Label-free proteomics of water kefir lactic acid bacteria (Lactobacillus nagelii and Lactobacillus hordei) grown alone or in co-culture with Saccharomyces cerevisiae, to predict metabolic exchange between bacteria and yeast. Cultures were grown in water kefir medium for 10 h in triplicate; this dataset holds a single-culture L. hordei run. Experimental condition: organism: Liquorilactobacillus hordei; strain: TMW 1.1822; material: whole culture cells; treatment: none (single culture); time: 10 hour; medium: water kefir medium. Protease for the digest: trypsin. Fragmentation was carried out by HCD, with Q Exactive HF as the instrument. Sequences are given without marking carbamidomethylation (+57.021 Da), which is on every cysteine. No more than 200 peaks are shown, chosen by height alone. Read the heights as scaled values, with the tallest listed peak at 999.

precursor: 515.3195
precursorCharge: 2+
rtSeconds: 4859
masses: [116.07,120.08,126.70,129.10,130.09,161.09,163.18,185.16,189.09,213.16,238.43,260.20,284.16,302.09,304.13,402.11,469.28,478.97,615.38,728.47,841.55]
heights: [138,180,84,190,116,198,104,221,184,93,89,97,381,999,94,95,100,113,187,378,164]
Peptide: STLINQIIK [0.99]
Modified residues: none
Calculated monoisotopic mass: 1028.6230 Da
Matched intensity: 45%
Cleavages seen: 4 of 8
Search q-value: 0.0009
Source protein: Ribosome biogenesis GTPase YqeH (BSQ49_07870, A0A3Q8CCL2)
Order not fixed by the main ion series: S1-T2, N5-I7, I8-K9
Peak annotations: y1-H2O (129.10); y1-NH3 (130.09); a2 (161.09); b2 (189.09); y2 (260.20); b3-H2O (284.16); y5 (615.38); y6 (728.47); y7 (841.55)